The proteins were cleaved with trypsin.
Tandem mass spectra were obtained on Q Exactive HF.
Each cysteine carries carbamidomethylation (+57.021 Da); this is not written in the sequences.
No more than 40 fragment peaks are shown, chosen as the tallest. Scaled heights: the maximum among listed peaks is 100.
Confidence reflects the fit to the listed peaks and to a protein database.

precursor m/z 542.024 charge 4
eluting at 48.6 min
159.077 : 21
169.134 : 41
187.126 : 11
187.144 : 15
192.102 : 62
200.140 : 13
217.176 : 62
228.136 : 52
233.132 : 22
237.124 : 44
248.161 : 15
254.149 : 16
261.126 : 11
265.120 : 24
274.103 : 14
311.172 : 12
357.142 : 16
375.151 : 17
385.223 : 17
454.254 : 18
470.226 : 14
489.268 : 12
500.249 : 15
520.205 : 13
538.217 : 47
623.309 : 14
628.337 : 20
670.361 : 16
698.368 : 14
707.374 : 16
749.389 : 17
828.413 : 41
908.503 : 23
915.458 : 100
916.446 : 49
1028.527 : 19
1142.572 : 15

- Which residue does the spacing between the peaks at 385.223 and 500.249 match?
  The distance between the peaks is 115.026, which fits the residue mass of aspartate (D), 115.027.

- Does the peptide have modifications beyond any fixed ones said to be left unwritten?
  No, none.

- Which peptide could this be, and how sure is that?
  YTGTDLTGTLNLSAEKDHTK
Estimated probability: 99%

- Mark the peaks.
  [(248.161, "y2"), (385.223, "y3"), (500.249, "y4"), (915.458, "y8"), (707.374, "y13++"), (265.120, "b2"), (538.217, "b5"), (698.368, "y13-H2O++"), (749.389, "y14-NH3++"), (520.205, "b5-H2O"), (237.124, "a2"), (159.077, "int(TG)"), (200.140, "int(LN-CO)"), (228.136, "int(LN)"), (274.103, "int(GTD)"), (375.151, "int(TGTD)")]

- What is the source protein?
  Osmoprotectant ABC transporter substrate-binding protein (IGS65_007395, A0AAX1K1X3), residues 95 to 114.

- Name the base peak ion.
  The m/z 915.458 peak is y8, meaning the last 8 residues (SAEKDHTK), charge 1+.